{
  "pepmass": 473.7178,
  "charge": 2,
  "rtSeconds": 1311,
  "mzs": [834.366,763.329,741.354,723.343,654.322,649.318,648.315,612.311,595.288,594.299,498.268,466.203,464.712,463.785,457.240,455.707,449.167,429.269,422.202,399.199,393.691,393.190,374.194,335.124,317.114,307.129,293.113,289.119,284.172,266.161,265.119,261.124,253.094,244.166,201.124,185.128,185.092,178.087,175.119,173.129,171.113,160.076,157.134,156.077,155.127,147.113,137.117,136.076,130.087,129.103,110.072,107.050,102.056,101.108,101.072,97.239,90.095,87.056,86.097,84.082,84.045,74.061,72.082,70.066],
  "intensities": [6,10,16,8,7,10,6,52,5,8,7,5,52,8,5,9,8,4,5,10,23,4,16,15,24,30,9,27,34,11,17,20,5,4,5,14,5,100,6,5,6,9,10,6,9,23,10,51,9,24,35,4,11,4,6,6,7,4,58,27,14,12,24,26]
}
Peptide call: (ac)-YENVDHK
Estimated probability: 0.80
Identified fragments:
| m/z | ion |
|---|---|
| 72.082 | Imm-V |
| 84.045 | Imm-E-H2O |
| 84.082 | Imm-K-NH3 |
| 87.056 | Imm-N |
| 101.108 | Imm-K |
| 102.056 | Imm-E |
| 110.072 | Imm-H |
| 129.103 | y1-H2O |
| 130.087 | y1-NH3 |
| 136.076 | Imm-Y |
| 147.113 | y1 |
| 178.087 | a1 |
| 253.094 | internal-DH |
| 266.161 | y2-H2O |
| 284.172 | y2 |
| 307.129 | a2 |
| 317.114 | b2-H2O |
| 335.124 | b2 |
| 399.199 | y3 |
| 449.167 | b3 |
| 464.712 | precursor-H2O++ |
| 466.203 | internal-NVDH |
| 498.268 | y4 |
| 594.299 | y5-H2O |
| 595.288 | y5-NH3 |
| 612.311 | y5 |
| 723.343 | y6-H2O |
| 741.354 | y6 |

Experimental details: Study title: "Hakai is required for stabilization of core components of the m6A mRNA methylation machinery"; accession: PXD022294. The sample was prepared from Drosophila melanogaster. Sample details: strain: S2R+; material: cells; silac mix: Hakai knockdown (heavy) vs lacZ control knockdown (light), forward. Enzyme used for proteolysis: trypsin. Measured on Q Exactive Plus (HCD).